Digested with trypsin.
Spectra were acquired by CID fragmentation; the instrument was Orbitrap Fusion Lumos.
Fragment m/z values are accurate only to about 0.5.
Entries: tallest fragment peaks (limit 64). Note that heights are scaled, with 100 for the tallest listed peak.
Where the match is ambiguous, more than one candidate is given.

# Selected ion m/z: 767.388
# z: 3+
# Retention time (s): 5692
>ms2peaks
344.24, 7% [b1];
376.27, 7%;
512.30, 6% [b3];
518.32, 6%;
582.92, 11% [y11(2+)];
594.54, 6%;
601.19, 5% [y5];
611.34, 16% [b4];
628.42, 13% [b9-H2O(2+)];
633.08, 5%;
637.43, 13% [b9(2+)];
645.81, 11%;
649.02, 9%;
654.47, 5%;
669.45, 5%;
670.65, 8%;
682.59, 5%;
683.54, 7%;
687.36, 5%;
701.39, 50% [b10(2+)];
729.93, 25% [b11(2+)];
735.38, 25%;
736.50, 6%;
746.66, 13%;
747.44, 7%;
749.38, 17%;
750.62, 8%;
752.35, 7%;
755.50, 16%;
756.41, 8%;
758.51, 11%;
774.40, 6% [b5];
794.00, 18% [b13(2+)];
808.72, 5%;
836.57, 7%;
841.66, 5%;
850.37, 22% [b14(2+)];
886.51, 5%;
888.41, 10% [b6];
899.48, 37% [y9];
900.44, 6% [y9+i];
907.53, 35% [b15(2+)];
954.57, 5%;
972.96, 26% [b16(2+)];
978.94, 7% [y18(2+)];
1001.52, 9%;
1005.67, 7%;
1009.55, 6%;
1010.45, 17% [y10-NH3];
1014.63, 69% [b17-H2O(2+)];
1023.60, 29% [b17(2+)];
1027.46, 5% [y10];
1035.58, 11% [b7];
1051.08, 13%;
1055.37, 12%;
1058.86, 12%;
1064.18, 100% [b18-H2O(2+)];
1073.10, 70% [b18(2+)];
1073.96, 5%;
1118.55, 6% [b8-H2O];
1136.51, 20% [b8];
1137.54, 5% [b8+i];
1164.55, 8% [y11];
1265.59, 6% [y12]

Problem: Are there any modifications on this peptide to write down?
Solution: Yes. Reportable: a TMT 6/10/11-plex tag on the N-terminus.

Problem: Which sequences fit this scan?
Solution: {"[TMT6plex]-NPAVYNFTHQGAGLNMTVH": "99%"}